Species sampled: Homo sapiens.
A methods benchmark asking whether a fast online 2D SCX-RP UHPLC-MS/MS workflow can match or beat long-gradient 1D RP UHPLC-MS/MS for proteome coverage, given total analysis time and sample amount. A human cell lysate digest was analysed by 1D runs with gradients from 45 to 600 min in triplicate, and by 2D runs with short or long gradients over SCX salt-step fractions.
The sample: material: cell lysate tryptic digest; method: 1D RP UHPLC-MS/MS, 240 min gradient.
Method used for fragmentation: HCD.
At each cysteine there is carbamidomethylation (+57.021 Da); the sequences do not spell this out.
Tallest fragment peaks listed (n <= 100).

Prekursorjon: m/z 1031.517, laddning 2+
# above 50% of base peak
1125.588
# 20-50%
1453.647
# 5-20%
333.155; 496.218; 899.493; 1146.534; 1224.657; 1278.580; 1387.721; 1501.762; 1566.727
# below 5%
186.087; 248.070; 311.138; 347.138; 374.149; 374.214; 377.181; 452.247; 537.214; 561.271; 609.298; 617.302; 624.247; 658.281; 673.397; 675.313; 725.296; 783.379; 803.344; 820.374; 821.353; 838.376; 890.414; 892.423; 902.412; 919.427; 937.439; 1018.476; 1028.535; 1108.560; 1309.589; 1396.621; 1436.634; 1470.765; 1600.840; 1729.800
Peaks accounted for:
* 673.397 = y6
* 899.493 = y8
* 1028.535 = y9
* 1125.588 = y10
* 1224.657 = y11
* 1387.721 = y12
* 1501.762 = y13
* 1600.840 = y14
* 561.271 = b5
* 675.313 = b6
* 838.376 = b7
* 937.439 = b8
* 1108.560 = y10-NH3
* 658.281 = b6-NH3
* 821.353 = b7-NH3
* 919.427 = b8-H2O
* 248.070 = int(SC)
* 347.138 = int(SCV)
* 374.149 = int(CVN)
* 377.181 = int(VNY)
* 537.214 = int(CVNY)
Assignment: LTSCVNYVPEPENSALLR
Confidence: very likely, 90%
Calculated monoisotopic mass: 2061.0201 Da | Share of listed intensity explained: 62% | Taxon: Homo sapiens | Neutral mass: 2061.019 Da | Order taken from the database: L1-C4, P11-E12, N13-R18